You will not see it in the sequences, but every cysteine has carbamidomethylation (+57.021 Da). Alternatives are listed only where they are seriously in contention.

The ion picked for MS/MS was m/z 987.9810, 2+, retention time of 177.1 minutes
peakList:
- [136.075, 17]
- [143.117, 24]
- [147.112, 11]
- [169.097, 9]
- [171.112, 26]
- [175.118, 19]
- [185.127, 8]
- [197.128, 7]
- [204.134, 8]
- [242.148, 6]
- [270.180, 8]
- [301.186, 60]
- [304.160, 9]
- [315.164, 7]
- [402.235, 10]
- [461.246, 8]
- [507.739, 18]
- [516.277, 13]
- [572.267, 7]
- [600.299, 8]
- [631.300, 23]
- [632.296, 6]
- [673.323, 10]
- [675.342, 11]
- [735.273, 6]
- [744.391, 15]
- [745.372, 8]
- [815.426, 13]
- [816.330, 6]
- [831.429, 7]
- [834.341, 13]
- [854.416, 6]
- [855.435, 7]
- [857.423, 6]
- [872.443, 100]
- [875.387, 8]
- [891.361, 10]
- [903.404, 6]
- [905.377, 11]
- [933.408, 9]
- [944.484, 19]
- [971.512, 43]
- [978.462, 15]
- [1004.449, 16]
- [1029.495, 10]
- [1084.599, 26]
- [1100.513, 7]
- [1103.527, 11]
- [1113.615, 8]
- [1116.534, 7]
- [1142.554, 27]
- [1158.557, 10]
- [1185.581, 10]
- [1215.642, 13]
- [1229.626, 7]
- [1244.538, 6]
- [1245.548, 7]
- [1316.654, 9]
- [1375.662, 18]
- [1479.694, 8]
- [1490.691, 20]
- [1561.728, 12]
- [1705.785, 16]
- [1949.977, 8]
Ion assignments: y9+ = 872.44 | y3+ = 301.19 | y10+ = 971.51 | y11+ = 1084.60 | b2+ = 171.11 | a2+ = 143.12 | y6+ = 631.30 | y14+ = 1490.69 | y13+ = 1375.66 | y17+ = 1705.79 | b10+ = 1004.45 | y7+ = 744.39 | y8+ = 815.43 | y5+ = 516.28 | y12+ = 1215.64 | y15+ = 1561.73 | y1+ = 147.11 | b11+ = 1103.53 | b9+ = 891.36 | y4+ = 402.24 | b7+ = 600.30 | internal-AI = 185.13 | b3+ = 270.18 | y2+ = 204.13 | internal-VGSA = 315.16 | internal-GAI = 242.15
ID: AVVGSADCMLVGAIDNTPGK, probability 0.99
PTMs: only the fixed ones
Precursor mass error: -3.8 ppm
Backbone bonds with an ion: 17 of 19
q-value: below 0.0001
Observed mass: 1973.947 Da
Residues the ladder does not order: A1-V2, G4-S5

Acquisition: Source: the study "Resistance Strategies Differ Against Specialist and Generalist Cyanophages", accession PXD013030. The sample: organism: Synechococcus; treatment: cyanophage infection. The proteins had been digested by trypsin. The mass spectrometer used was Q Exactive, with HCD as the fragmentation method.